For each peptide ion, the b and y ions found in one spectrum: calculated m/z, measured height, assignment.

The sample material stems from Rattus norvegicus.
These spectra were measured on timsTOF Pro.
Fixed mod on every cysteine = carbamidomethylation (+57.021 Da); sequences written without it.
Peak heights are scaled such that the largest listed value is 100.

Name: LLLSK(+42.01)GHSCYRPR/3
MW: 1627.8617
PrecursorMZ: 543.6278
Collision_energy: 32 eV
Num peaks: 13
227.175 21 b2
428.273 24 y3
488.233 17 y7++
516.743 32 y8++
591.336 39 y4
601.796 29 y9++
645.312 33 y10++
701.854 100 y11++
751.367 8 y5
758.396 24 y12++
838.399 16 y6
975.458 15 y7
1032.479 17 y8

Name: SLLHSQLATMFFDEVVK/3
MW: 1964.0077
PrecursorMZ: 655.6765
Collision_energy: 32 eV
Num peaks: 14
201.123 16 b2
345.250 33 y3
390.224 100 b7++
474.292 88 y4
507.752 90 y8++
589.319 56 y5
736.388 44 y6
779.441 29 b7
810.890 69 b14++
850.478 62 b8
883.456 33 y7
951.526 24 b9
1082.566 34 b10
1115.544 32 y9

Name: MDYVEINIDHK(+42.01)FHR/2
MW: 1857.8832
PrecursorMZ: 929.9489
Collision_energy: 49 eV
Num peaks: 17
312.178 35 y2
410.138 63 b3
459.246 77 y3
509.206 69 b4
629.352 60 y4
638.249 19 b5
751.333 100 b6
766.411 51 y5
865.376 35 b7
881.438 29 y6
994.522 44 y7
1093.487 7 b9
1108.565 35 y8
1221.649 45 y9
1230.546 24 b10
1350.691 31 y10
1449.760 35 y11

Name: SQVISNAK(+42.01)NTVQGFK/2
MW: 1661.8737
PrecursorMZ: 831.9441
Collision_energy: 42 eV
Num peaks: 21
216.098 50 b2
294.181 23 y2
315.166 100 b3
351.203 80 y3
428.250 29 b4
479.261 40 y4
515.282 11 b5
578.330 35 y5
629.325 38 b6
679.377 16 y6
700.362 12 b7
793.420 24 y7
870.468 25 b8
963.526 13 y8
984.511 4 b9
1034.563 37 y9
1085.559 21 b10
1148.606 25 y10
1235.638 77 y11
1348.722 29 y12
1369.707 21 b13